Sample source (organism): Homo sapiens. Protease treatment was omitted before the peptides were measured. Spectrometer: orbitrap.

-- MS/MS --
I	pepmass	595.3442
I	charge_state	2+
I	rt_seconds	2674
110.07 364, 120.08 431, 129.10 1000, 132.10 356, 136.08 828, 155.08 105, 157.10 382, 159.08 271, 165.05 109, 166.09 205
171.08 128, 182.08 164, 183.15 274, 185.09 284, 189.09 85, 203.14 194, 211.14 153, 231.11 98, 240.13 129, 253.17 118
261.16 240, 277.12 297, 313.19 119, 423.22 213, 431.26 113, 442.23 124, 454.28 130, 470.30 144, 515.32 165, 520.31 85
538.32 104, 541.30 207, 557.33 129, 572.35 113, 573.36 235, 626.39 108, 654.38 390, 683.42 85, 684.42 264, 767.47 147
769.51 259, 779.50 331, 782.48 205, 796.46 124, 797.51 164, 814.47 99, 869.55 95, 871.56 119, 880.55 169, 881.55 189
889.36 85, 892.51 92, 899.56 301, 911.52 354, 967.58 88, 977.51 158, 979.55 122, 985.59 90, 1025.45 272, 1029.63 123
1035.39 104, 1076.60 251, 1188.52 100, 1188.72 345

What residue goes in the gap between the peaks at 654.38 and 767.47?
Subtraction gives 113.09, which matches the residue mass of leucine or isoleucine (L/I) (113.08).

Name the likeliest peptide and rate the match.
LPSKEVIKEF (prob. 0.99)

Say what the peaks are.
166.09 is y1 +F, 423.22 is y3 +KE, 892.51 is y7, 979.55 is y8 +S, 1076.60 is y9 +P, 211.14 is b2 +LP, 654.38 is b6, 767.47 is b7 +I, 277.12 is y2-H2O, 183.15 is a2, 626.39 is a6, 120.08 is imm. F

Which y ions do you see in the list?
y1, y3, y7, y8 and y9.

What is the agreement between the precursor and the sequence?
The theoretical m/z is 595.3450, which gives an error of -1.3 ppm.

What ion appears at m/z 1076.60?
mz=1076.60; ion=y9; description=the last 9 residues (PSKEVIKEF), charge 1+

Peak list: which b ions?
b2, b6 and b7.